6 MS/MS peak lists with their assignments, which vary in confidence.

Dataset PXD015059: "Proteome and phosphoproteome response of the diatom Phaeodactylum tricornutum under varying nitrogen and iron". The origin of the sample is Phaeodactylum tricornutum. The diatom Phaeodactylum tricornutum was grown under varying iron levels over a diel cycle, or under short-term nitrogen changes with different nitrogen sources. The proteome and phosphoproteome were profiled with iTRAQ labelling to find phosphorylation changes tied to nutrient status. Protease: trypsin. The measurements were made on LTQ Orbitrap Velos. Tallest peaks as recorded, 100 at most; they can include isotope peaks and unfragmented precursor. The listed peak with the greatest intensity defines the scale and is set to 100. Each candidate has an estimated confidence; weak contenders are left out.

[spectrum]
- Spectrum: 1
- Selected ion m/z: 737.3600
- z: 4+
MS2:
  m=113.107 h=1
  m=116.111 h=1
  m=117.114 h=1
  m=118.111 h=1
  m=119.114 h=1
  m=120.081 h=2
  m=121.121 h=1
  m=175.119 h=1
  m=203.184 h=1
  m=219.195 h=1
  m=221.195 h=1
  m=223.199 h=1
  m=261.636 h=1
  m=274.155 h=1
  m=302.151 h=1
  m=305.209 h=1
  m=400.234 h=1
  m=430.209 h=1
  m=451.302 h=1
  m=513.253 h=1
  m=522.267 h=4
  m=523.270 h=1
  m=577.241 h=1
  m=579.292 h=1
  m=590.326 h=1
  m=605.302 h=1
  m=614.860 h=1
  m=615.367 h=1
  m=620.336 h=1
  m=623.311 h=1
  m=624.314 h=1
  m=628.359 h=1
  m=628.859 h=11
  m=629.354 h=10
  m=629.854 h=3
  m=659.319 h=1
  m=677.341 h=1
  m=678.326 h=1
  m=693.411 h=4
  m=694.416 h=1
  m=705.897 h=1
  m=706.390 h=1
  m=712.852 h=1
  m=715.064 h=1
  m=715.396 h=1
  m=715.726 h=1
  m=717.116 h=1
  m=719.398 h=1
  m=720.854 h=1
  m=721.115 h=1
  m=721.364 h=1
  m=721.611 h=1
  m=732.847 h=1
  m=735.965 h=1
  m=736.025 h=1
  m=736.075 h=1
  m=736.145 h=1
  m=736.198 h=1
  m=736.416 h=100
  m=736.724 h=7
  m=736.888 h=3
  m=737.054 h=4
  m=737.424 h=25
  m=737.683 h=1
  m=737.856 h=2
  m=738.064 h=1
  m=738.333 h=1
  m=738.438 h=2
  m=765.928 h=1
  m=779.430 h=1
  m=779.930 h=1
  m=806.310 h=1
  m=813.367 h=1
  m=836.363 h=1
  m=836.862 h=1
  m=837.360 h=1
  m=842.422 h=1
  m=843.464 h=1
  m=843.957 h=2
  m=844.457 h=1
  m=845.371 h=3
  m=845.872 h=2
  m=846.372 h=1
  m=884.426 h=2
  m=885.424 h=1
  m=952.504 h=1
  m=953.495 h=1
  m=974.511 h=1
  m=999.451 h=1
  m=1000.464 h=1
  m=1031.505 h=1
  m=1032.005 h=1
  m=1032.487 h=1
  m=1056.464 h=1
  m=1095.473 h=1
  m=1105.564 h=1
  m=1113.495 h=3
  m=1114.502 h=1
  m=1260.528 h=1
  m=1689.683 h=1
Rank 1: [iTRAQ8plex]-GNGGSFK[iTRAQ8plex]PGFQM[Oxidation]GGDFNTPSYR as its M+1 isotope
Confidence in the match: low
Alternative assignments: [iTRAQ8plex]-GNGGSFK[iTRAQ8plex]PGFQ[Deamidated]M[Oxidation]GGDFNTPSYR (very low)
The 1 Da shift has two readings: isotope or deamidation.
Ion assignments (first sequence):
- 113.107: tag reporter
- 116.111: tag reporter
- 117.114: tag reporter
- 118.111: tag reporter
- 119.114: tag reporter
- 121.121: tag reporter
- 175.119: y(1)
- 261.636: y(4)++
- 302.151: internal PGF
- 430.209: internal PGFQ
- 522.267: y(4)
- 523.270: y(4) isotope
- 577.241: internal PGFQM[Oxidation]
- 590.326: b(4)
- 605.302: y(5)-H2O
- 623.311: y(5)
- 624.314: y(5) isotope
- 628.859: b(7)++
- 677.341: b(5)
- 705.897: b(9)++
- 721.115: parent-CH4SO++++
- 721.364: parent-CH4SO++++ isotope
- 721.611: parent-CH4SO++++ 2nd isotope
- 732.847: parent-NH3++++
- 779.430: b(10)++
- 779.930: b(10)++ isotope
- 813.367: y(15)-CH4SO++
- 836.363: y(15)-H2O++
- 836.862: y(15)-NH3++
- 837.360: y(15)-NH3++ isotope
- 843.464: b(11)++
- 845.371: y(15)++
- 845.872: y(15)++ isotope
- 846.372: y(15)++ 2nd isotope
- 884.426: y(7)
- 885.424: y(7) isotope
- 999.451: y(8)
- 1031.505: b(15)++
- 1032.005: b(15)++ isotope
- 1056.464: y(9)
- 1095.473: y(10)-H2O
- 1113.495: y(10)
- 1114.502: y(10) isotope
- 1260.528: y(11)

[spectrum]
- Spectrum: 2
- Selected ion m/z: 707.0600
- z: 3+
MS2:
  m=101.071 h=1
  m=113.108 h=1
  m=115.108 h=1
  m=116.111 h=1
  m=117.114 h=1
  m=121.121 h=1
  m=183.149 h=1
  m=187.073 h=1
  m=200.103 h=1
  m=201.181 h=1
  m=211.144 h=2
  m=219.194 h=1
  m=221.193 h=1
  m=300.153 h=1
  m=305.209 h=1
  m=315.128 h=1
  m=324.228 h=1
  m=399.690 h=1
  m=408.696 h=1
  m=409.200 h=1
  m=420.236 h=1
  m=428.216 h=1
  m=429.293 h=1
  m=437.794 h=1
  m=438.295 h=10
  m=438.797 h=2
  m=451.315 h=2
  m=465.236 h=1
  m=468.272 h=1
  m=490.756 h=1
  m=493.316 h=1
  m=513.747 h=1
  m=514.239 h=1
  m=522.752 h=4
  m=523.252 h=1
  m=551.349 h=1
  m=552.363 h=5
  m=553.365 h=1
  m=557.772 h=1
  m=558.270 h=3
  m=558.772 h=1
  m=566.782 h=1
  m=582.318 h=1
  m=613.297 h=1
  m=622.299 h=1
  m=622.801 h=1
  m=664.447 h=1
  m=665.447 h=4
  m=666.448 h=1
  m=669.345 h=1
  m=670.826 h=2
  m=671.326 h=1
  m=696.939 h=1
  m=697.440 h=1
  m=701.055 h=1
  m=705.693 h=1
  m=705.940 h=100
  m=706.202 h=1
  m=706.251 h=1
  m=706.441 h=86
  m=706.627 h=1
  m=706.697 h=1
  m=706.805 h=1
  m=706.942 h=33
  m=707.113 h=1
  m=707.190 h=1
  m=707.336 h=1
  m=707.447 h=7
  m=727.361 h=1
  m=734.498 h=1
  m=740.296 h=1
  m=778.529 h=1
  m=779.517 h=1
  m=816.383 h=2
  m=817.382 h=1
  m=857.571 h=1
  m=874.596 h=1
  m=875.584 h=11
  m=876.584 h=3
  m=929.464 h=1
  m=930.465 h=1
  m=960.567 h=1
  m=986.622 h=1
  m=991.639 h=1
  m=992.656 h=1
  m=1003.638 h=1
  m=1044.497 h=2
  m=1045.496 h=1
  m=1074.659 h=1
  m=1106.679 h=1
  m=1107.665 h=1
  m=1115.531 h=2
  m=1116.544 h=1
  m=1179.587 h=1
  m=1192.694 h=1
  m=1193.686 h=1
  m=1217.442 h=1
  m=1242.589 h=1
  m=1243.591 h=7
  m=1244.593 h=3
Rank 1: [iTRAQ8plex]-YNSM[Oxidation]LDAQPLLTK[iTRAQ8plex] as its M+1 isotope
Confidence in the match: very high
Matched intensity: 22%
Ion assignments:
- 101.071: immonium Q
- 113.108: tag reporter
- 115.108: tag reporter
- 116.111: tag reporter
- 117.114: tag reporter
- 121.121: tag reporter
- 183.149: internal PL-CO
- 200.103: internal AQ
- 211.144: internal PL
- 300.153: internal LDA
- 305.209: whole tag
- 315.128: internal DAQ
- 324.228: internal PLL
- 429.293: y(5)-H2O++
- 438.295: y(5)++
- 438.797: y(5)++ isotope
- 451.315: y(1)
- 468.272: b(1)
- 493.316: y(6)-H2O++
- 552.363: y(2)
- 553.365: y(2) isotope
- 582.318: b(2)
- 665.447: y(3)
- 666.448: y(3) isotope
- 669.345: b(3)
- 701.055: parent-NH3+++
- 778.529: y(4)
- 816.383: b(4)
- 817.382: b(4) isotope
- 857.571: y(5)-H2O
- 875.584: y(5)
- 876.584: y(5) isotope
- 929.464: b(5)
- 930.465: b(5) isotope
- 986.622: y(6)-NH3
- 1003.638: y(6)
- 1044.497: b(6)
- 1045.496: b(6) isotope
- 1115.531: b(7)
- 1116.544: b(7) isotope
- 1179.587: b(8)-CH4SO
- 1243.591: b(8)
- 1244.593: b(8) isotope

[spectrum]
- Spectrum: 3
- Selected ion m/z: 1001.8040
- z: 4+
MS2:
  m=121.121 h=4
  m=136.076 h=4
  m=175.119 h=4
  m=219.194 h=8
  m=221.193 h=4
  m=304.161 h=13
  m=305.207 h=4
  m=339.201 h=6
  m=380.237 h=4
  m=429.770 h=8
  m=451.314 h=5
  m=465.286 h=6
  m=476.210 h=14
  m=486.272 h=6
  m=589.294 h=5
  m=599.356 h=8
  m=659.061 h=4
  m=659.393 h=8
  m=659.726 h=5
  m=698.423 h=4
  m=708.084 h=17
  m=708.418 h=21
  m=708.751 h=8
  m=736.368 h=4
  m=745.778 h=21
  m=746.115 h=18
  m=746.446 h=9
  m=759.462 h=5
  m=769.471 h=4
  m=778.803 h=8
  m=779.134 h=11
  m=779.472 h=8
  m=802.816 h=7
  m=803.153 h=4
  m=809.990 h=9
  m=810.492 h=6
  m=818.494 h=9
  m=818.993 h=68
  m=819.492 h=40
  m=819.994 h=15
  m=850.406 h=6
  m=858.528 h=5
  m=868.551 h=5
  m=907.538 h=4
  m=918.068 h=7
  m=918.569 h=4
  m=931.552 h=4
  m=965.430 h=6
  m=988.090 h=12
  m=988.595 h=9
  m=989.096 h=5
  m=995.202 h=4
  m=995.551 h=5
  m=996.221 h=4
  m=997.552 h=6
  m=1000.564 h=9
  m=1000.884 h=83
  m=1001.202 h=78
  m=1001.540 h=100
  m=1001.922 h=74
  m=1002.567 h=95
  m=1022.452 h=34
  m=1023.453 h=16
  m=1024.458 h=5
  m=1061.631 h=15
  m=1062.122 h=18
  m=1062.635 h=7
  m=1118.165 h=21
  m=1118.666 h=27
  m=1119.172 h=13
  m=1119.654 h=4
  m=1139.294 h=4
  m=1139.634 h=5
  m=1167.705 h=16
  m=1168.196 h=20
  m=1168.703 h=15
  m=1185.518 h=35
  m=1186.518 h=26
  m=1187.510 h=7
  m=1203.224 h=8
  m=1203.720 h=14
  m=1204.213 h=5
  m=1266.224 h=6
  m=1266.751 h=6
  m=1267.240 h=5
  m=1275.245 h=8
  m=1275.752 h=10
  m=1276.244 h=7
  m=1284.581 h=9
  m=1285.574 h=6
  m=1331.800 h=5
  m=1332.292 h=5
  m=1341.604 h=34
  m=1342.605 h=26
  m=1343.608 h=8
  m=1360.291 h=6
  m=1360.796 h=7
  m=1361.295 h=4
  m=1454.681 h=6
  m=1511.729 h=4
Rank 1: [iTRAQ8plex]-ALAQAVASTSK[iTRAQ8plex]PQLFLVASGIGVYGDNFIGDER as its M+1 isotope
Confidence in the match: very high
Matched intensity: 48%
Ion assignments:
- 121.121: tag reporter
- 136.076: immonium Y
- 175.119: y(1)
- 304.161: y(2)
- 339.201: internal PQL
- 476.210: y(4)
- 486.272: internal PQLF
- 589.294: y(5)
- 599.356: internal PQLFL
- 698.423: internal PQLFLV
- 708.418: internal STSK[iTRAQ8plex]
- 736.368: y(6)
- 759.462: b(5)
- 809.990: b(11)-H2O++
- 810.492: b(11)-H2O++ isotope
- 818.993: b(11)++
- 819.492: b(11)++ isotope
- 819.994: b(11)++ 2nd isotope
- 850.406: y(7)
- 858.528: b(6)
- 931.552: b(13)++
- 965.430: y(8)
- 988.090: b(14)++
- 988.595: b(14)++ isotope
- 989.096: b(14)++ 2nd isotope
- 1022.452: y(9)
- 1023.453: y(9) isotope
- 1024.458: y(9) 2nd isotope
- 1061.631: b(15)++
- 1118.165: b(16)++
- 1118.666: b(16)++ isotope
- 1119.172: b(16)++ 2nd isotope
- 1167.705: b(17)++
- 1185.518: y(10)
- 1186.518: y(10) isotope
- 1203.224: b(18)++
- 1203.720: b(18)++ isotope
- 1204.213: b(18)++ 2nd isotope
- 1266.224: b(20)-H2O++
- 1266.751: b(20)-NH3++
- 1275.245: b(20)++
- 1275.752: b(20)++ isotope
- 1276.244: b(20)++ 2nd isotope
- 1284.581: y(11)
- 1285.574: y(11) isotope
- 1331.800: b(21)++
- 1332.292: b(21)++ isotope
- 1341.604: y(12)
- 1342.605: y(12) isotope
- 1343.608: y(12) 2nd isotope
- 1360.291: b(22)++
- 1360.796: b(22)++ isotope
- 1361.295: b(22)++ 2nd isotope
- 1454.681: y(13)
- 1511.729: y(14)

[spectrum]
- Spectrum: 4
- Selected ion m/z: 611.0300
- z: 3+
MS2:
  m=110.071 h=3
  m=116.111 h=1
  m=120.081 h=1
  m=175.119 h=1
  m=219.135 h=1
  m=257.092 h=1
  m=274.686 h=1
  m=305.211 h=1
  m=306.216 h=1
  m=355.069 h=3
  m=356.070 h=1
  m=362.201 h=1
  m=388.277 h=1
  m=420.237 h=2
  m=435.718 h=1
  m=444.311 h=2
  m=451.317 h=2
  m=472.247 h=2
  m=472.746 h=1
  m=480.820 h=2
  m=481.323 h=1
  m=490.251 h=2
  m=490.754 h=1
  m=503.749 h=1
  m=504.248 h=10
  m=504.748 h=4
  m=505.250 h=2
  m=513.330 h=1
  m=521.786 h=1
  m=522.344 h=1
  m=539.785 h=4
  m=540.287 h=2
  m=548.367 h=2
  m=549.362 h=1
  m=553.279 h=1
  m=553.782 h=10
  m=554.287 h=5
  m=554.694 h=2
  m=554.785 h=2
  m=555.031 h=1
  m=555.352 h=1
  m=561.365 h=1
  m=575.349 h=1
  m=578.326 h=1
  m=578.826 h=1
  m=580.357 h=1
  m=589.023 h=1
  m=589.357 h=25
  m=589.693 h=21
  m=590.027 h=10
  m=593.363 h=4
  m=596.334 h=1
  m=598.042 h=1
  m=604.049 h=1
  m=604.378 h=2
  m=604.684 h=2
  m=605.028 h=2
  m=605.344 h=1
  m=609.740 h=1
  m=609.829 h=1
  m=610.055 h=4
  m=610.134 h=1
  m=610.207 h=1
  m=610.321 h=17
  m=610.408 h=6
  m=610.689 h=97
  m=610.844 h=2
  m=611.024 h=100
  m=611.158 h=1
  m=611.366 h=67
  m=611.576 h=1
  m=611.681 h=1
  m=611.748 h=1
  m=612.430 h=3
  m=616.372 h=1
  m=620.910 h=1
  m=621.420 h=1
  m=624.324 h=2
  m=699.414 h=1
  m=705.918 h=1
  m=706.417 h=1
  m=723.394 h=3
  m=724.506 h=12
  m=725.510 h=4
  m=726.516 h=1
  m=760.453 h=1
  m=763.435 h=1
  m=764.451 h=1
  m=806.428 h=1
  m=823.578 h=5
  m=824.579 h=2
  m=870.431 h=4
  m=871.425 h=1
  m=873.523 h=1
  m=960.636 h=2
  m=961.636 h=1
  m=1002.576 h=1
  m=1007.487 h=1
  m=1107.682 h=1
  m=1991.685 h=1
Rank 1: [iTRAQ8plex]-DGFVM[Oxidation]HVLPLLLR as its M+1 isotope
Confidence in the match: very high
Matched intensity: 67%
Ion assignments:
- 110.071: immonium H
- 116.111: tag reporter
- 175.119: y(1)
- 305.211: whole tag
- 420.237: b(1)
- 480.820: y(8)++
- 481.323: y(8)++ isotope
- 504.248: b(6)++
- 504.748: b(6)++ isotope
- 505.250: b(6)++ 2nd isotope
- 553.782: b(7)++
- 554.287: b(7)++ isotope
- 554.785: b(7)++ 2nd isotope
- 589.357: parent-CH4SO+++
- 589.693: parent-CH4SO+++ isotope
- 590.027: parent-CH4SO+++ 2nd isotope
- 596.334: a(3)
- 604.684: parent-H2O+++
- 610.689: parent+++
- 611.024: parent+++ isotope
- 624.324: b(3)
- 705.918: y(12)++
- 706.417: y(12)++ isotope
- 723.394: b(4)
- 724.506: y(6)
- 725.510: y(6) isotope
- 726.516: y(6) 2nd isotope
- 806.428: b(5)-CH4SO
- 823.578: y(7)
- 824.579: y(7) isotope
- 870.431: b(5)
- 960.636: y(8)
- 961.636: y(8) isotope
- 1007.487: b(6)
- 1107.682: y(9)

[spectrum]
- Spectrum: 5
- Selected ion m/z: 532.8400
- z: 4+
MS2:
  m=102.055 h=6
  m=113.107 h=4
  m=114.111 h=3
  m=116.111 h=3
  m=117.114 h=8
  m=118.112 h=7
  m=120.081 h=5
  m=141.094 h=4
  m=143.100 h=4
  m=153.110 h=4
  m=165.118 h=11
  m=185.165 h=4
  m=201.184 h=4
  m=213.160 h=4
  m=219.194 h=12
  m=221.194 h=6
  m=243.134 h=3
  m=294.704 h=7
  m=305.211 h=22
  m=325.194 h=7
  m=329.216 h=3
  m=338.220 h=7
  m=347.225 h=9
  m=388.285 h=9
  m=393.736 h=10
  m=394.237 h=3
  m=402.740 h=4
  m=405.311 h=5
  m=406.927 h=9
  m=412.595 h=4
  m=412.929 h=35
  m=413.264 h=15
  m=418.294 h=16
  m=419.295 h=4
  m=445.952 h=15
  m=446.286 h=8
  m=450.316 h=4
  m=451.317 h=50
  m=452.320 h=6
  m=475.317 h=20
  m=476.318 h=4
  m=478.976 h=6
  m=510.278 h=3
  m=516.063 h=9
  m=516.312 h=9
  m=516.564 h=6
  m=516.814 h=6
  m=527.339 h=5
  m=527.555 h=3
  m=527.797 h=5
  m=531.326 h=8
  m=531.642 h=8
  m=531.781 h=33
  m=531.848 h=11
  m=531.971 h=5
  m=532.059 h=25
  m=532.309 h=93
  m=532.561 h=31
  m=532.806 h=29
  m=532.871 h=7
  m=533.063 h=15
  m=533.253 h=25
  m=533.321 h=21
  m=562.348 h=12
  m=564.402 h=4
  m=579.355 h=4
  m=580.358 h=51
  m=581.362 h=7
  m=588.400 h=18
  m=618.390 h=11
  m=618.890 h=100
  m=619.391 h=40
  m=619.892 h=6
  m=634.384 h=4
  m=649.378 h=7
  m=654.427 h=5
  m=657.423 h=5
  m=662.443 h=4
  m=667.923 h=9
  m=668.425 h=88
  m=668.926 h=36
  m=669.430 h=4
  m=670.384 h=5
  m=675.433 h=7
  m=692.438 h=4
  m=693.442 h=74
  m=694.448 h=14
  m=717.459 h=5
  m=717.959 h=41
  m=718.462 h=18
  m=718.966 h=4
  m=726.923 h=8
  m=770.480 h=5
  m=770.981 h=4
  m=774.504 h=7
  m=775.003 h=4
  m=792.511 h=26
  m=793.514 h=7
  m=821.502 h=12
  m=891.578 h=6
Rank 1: [iTRAQ8plex]-IGLSEK[iTRAQ8plex]VVLEK[iTRAQ8plex] as its M+1 isotope
Confidence in the match: very high
Matched intensity: 56%
Ion assignments:
- 102.055: immonium E
- 113.107: tag reporter
- 114.111: tag reporter
- 116.111: tag reporter
- 117.114: tag reporter
- 118.112: tag reporter
- 185.165: internal VL-CO
- 213.160: internal VL
- 243.134: internal LE
- 305.211: whole tag
- 338.220: y(3)-H2O++
- 347.225: y(3)++
- 418.294: b(1)
- 419.295: b(1) isotope
- 451.317: y(1)
- 452.320: y(1) isotope
- 475.317: b(2)
- 476.318: b(2) isotope
- 562.348: y(2)-H2O
- 580.358: y(2)
- 581.362: y(2) isotope
- 588.400: b(3)
- 618.890: b(6)++
- 619.391: b(6)++ isotope
- 619.892: b(6)++ 2nd isotope
- 649.378: internal SEK[iTRAQ8plex]
- 657.423: b(4)-H2O
- 662.443: y(6)++
- 668.425: b(7)++
- 668.926: b(7)++ isotope
- 669.430: b(7)++ 2nd isotope
- 675.433: b(4)
- 693.442: y(3)
- 694.448: y(3) isotope
- 717.959: b(8)++
- 718.462: b(8)++ isotope
- 718.966: b(8)++ 2nd isotope
- 770.480: y(8)++
- 770.981: y(8)++ isotope
- 774.504: b(9)++
- 775.003: b(9)++ isotope
- 792.511: y(4)
- 793.514: y(4) isotope
- 891.578: y(5)

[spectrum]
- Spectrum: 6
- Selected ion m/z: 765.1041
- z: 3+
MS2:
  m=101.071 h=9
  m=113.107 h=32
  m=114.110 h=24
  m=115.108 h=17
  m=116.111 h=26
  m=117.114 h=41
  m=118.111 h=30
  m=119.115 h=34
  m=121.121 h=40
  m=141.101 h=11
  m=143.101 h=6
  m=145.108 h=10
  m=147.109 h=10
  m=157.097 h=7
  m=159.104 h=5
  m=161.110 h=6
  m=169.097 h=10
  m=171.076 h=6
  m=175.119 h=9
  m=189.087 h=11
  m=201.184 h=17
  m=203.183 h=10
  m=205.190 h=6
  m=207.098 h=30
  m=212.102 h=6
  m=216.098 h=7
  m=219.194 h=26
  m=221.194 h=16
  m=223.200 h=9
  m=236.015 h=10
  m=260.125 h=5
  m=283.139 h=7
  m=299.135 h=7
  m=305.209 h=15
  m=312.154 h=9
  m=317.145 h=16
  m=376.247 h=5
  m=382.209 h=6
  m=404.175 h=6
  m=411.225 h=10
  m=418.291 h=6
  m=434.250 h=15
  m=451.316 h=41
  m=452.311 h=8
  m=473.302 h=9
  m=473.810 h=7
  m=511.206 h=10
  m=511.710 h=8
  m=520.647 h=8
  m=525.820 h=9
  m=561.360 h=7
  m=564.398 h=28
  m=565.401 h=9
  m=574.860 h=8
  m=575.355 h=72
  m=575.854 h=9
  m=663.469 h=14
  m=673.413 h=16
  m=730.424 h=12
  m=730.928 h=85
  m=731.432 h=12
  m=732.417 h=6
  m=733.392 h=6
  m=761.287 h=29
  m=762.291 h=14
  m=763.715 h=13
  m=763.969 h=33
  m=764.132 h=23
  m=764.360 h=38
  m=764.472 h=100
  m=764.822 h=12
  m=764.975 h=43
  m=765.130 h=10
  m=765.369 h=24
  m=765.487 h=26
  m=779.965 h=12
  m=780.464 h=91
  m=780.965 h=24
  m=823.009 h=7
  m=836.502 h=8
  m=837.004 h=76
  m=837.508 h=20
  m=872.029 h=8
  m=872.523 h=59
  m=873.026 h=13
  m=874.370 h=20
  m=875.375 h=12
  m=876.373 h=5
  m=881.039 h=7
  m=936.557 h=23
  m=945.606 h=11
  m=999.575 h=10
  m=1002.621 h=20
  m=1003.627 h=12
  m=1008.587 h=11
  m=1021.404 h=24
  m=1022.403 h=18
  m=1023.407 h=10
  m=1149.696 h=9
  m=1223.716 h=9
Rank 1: [iTRAQ8plex]-Q[Deamidated]SPK[iTRAQ8plex]VPVDVLAQSGATS
Confidence in the match: very high
Matched intensity: 49%
Ion assignments:
- 101.071: immonium Q
- 113.107: tag reporter
- 114.110: tag reporter
- 115.108: tag reporter
- 116.111: tag reporter
- 117.114: tag reporter
- 118.111: tag reporter
- 119.115: tag reporter
- 121.121: tag reporter
- 189.087: y(2)-H2O
- 207.098: y(2)
- 216.098: internal QS
- 260.125: y(3)-H2O
- 305.209: whole tag
- 312.154: internal PVD
- 317.145: y(4)-H2O
- 404.175: y(5)-H2O
- 411.225: internal VPVD
- 434.250: b(1)
- 525.820: b(4)++
- 575.355: b(5)++
- 575.854: b(5)++ isotope
- 673.413: b(7)++
- 730.928: b(8)++
- 731.432: b(8)++ isotope
- 780.464: b(9)++
- 780.965: b(9)++ isotope
- 837.004: b(10)++
- 837.508: b(10)++ isotope
- 872.523: b(11)++
- 873.026: b(11)++ isotope
- 936.557: b(12)++
- 999.575: b(14)-H2O++
- 1008.587: b(14)++
- 1149.696: b(5)